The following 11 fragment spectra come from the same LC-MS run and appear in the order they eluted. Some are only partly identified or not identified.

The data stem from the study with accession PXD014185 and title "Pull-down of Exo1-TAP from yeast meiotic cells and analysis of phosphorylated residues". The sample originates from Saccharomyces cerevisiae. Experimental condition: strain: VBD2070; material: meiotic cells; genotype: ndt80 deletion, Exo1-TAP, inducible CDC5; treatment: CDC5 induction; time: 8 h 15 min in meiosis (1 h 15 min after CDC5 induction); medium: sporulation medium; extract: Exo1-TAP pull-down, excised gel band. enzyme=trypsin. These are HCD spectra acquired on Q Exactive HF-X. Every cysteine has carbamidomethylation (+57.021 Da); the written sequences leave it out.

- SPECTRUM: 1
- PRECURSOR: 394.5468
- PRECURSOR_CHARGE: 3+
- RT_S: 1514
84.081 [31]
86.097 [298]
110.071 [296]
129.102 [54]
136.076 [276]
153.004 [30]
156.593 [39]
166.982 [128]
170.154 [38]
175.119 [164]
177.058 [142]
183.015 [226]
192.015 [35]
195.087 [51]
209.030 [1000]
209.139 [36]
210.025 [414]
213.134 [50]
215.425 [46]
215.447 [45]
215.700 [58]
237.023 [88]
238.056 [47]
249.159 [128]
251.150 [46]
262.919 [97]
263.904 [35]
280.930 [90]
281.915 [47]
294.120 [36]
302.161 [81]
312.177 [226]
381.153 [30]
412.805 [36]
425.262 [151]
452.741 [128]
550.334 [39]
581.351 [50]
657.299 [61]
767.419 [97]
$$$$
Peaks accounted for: 175.12 y(1) | 312.18 y(2) | 156.59 y(2)^2+ | 425.26 y(3) | 213.13 y(3)^2+ | 581.35 y(5) | 767.42 y(7) | 452.74 y(8)^2+ | 302.16 y(8)^3+ | 657.30 b(6) | 249.16 a(2) | 381.15 internal-HGEG | 86.10 immonium L/I | 110.07 immonium H | 136.08 immonium Y
First choice: YLHGEGVIHR as its M+1 isotope - firm
Explained intensity: 42% | Cleavages seen: 7 of 9

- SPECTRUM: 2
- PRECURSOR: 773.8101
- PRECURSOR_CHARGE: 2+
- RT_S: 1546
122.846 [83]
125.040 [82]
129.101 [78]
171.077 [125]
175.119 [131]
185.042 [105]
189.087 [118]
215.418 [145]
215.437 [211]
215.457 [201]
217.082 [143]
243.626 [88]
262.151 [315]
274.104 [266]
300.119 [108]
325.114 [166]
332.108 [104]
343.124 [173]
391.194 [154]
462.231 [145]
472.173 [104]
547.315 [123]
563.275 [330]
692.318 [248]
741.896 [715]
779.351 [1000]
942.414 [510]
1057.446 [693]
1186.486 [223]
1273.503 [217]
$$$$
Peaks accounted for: 175.12 y(1) | 262.15 y(2) | 391.19 y(3) | 462.23 y(4) | 563.28 y(5) | 692.32 y(6) | 779.35 y(7) | 942.41 y(8) | 1057.45 y(9) | 1186.49 y(10) | 1273.50 y(11) | 274.10 b(3) | 343.12 b(4)-H2O | 472.17 b(5)-H2O | 171.08 internal-TS-H2O | 189.09 internal-TS | 217.08 internal-DT | 332.11 internal-SED
First choice: GDTSEDYSETAESR - firm
Explained intensity: 70% | Cleavages seen: 11 of 13

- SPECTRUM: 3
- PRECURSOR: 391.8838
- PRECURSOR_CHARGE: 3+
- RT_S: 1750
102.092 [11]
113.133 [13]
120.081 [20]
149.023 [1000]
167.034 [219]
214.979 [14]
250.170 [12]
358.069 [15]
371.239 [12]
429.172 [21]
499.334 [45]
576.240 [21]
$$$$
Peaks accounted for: 499.33 y(4) | 250.17 y(4)^2+ | 429.17 b(3) | 576.24 b(4) | 120.08 immonium F
First choice: [+42.0106]-DDRFVPVRK - speculative

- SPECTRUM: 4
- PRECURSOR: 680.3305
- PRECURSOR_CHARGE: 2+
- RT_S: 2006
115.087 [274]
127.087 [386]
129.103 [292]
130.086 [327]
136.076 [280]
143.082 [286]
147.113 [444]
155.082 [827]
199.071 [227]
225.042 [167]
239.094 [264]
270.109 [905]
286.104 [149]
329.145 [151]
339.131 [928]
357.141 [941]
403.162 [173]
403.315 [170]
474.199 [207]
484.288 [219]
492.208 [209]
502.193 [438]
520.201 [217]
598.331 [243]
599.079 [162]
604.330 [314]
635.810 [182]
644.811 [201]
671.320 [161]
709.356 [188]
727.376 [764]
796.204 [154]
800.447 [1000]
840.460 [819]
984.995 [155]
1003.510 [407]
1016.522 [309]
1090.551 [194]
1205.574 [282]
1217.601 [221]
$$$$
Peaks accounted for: 147.11 y(1) | 484.29 y(4) | 598.33 y(5) | 727.38 y(6) | 840.46 y(7) | 1003.51 y(8) | 1090.55 y(9) | 1205.57 y(10) | 155.08 b(2) | 270.11 b(3) | 357.14 b(4) | 520.20 b(5) | 129.10 y(1)-H2O | 130.09 y(1)-NH3 | 709.36 y(6)-H2O | 339.13 b(4)-H2O | 502.19 b(5)-H2O | 127.09 a(2) | 329.15 a(4) | 492.21 a(5) | 671.32 p-H2O^2+ | 136.08 immonium Y
First choice: [+26.0157]-AGDSYIENHSLK - good
Explained intensity: 68% | Cleavages seen: 8 of 11

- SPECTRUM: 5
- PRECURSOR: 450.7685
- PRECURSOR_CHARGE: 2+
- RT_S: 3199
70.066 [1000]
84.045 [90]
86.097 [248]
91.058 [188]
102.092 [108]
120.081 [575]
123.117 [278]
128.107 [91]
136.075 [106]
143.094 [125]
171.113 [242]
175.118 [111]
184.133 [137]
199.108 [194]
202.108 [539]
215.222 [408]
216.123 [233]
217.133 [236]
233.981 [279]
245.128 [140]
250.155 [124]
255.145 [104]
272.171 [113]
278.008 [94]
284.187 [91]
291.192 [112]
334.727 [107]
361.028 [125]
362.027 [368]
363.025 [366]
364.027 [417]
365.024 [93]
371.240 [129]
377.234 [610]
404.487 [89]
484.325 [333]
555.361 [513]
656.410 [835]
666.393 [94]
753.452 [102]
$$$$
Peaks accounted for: 175.12 y(1) | 272.17 y(2) | 371.24 y(3) | 484.33 y(4) | 555.36 y(5) | 656.41 y(6) | 377.23 y(7)^2+ | 245.13 b(2) | 255.15 y(2)-NH3 | 217.13 a(2) | 171.11 internal-PT-CO | 199.11 internal-PT | 70.07 immonium P | 86.10 immonium L/I | 120.08 immonium F
First choice: FPTALVPR - firm
Explained intensity: 53% | Cleavages seen: 7 of 7

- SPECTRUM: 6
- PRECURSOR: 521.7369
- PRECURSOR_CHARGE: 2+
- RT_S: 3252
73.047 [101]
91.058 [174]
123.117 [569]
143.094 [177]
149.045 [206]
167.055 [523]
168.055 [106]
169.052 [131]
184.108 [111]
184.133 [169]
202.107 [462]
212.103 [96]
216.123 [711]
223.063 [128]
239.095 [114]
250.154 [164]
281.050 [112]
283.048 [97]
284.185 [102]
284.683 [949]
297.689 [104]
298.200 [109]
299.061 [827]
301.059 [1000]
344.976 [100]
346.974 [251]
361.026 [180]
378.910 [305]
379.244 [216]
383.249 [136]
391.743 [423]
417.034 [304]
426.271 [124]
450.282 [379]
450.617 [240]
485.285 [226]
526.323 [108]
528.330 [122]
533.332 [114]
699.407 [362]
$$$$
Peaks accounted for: no ion series assigned
First choice: unknown

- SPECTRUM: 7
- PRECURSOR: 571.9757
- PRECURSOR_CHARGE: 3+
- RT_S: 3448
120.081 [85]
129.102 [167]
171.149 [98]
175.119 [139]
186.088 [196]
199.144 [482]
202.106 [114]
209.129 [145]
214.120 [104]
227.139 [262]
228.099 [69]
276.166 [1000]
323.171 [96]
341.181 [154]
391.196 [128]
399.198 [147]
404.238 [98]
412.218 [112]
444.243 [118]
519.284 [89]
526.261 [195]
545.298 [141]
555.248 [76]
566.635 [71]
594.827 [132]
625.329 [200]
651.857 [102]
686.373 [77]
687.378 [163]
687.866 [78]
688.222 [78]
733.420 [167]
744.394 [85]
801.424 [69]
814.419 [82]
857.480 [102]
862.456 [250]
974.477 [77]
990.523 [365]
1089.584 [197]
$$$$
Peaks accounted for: 175.12 y(1) | 276.17 y(2) | 391.20 y(3) | 519.28 y(4) | 733.42 y(6) | 862.46 y(7) | 990.52 y(8) | 1089.58 y(9) | 545.30 y(9)^2+ | 594.83 y(10)^2+ | 651.86 y(11)^2+ | 687.38 y(12)^2+ | 744.39 y(13)^2+ | 227.14 b(2) | 341.18 b(3) | 412.22 b(4) | 526.26 b(5) | 625.33 b(6) | 209.13 b(2)-H2O | 323.17 b(3)-H2O | 199.14 a(2) | 186.09 internal-NA | 214.12 internal-NV | 399.20 internal-NANV
First choice: [+26.0157]-LSNANVVQETLKDTR - good
Explained intensity: 78% | Cleavages seen: 12 of 14

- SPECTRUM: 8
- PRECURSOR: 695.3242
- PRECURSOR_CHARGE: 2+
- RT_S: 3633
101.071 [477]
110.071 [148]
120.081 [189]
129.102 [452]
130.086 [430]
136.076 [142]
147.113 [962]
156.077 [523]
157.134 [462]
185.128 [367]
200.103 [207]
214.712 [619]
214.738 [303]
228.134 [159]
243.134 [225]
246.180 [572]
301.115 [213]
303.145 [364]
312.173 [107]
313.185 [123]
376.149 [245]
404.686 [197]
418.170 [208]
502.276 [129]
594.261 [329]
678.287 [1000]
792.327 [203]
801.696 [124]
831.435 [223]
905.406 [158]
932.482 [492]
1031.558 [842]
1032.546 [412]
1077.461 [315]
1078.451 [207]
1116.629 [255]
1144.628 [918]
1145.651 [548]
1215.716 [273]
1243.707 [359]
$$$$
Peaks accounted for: 156.08 y(1) | 303.15 y(2) | 418.17 y(3) | 678.29 y(5) | 792.33 y(6) | 905.41 y(7) | 1077.46 y(9) | 185.13 b(2) | 313.19 b(3) | 594.26 y(10)-H2O^2+ | 157.13 a(2) | 301.12 internal-QGD | 376.15 internal-PYD | 101.07 immonium Q | 110.07 immonium H | 120.08 immonium F | 136.08 immonium Y
First choice: IAQGDLNPYDFH - firm
Explained intensity: 38% | Cleavages seen: 8 of 11

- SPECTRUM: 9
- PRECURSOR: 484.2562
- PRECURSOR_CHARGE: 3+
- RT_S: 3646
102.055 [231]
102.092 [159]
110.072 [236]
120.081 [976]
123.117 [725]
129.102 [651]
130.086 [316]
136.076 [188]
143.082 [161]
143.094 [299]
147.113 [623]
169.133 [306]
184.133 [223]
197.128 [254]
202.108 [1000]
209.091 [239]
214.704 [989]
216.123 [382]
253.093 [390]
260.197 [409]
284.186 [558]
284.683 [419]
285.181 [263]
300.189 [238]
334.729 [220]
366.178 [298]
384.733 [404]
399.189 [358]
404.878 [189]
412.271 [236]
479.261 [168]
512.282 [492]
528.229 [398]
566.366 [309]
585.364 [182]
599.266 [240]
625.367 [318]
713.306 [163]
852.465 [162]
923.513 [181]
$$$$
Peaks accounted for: 147.11 y(1) | 260.20 y(2) | 512.28 y(4) | 625.37 y(5) | 197.13 b(2) | 399.19 b(4) | 528.23 b(5) | 599.27 b(6) | 713.31 b(7) | 129.10 y(1)-H2O | 130.09 y(1)-NH3 | 169.13 a(2) | 366.18 internal-LHD | 479.26 internal-ILHD | 102.06 immonium E | 110.07 immonium H
First choice: [+26.0157]-LGSDEANILHDIK - good
Explained intensity: 38% | Cleavages seen: 9 of 12

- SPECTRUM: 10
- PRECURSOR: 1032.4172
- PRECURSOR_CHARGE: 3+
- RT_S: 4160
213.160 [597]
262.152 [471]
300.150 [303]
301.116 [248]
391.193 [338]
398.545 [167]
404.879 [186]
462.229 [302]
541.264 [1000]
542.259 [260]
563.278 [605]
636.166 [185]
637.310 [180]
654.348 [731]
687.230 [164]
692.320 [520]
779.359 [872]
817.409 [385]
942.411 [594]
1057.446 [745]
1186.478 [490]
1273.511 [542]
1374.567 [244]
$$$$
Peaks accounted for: 262.15 y(2) | 391.19 y(3) | 462.23 y(4) | 563.28 y(5) | 692.32 y(6) | 779.36 y(7) | 942.41 y(8) | 1057.45 y(9) | 1186.48 y(10) | 1273.51 y(11) | 1374.57 y(12) | 541.26 b(5) | 654.35 b(6) | 817.41 b(7) | 637.31 b(6)-NH3 | 213.16 a(2) | 301.12 internal-GNE
First choice: [+26.0157]-TIGNEIYNTDDDGDGDTSEDYSETAESR - good
Explained intensity: 88% | Cleavages seen: 14 of 27

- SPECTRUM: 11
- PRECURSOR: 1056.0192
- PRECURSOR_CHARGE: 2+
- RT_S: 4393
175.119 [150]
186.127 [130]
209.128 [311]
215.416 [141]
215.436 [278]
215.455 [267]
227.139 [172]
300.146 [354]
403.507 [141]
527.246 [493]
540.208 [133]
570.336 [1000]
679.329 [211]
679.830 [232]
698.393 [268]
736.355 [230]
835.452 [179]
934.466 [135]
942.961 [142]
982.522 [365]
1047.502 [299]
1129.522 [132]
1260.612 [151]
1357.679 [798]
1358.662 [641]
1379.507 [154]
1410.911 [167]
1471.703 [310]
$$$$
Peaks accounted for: 175.12 y(1) | 570.34 y(5) | 698.39 y(6) | 835.45 y(7) | 982.52 y(8) | 1260.61 y(10) | 1357.68 y(11) | 679.33 y(11)^2+ | 1471.70 y(12) | 736.36 y(12)^2+ | 942.96 y(16)^2+ | 227.14 b(2) | 527.25 b(5) | 1129.52 b(10) | 209.13 b(2)-H2O | 1047.50 p-NH3^2+ | 679.83 y(11)^2+ isotope
First choice: [+42.0106]-IAQGDLNPYDFHQPLANR - fair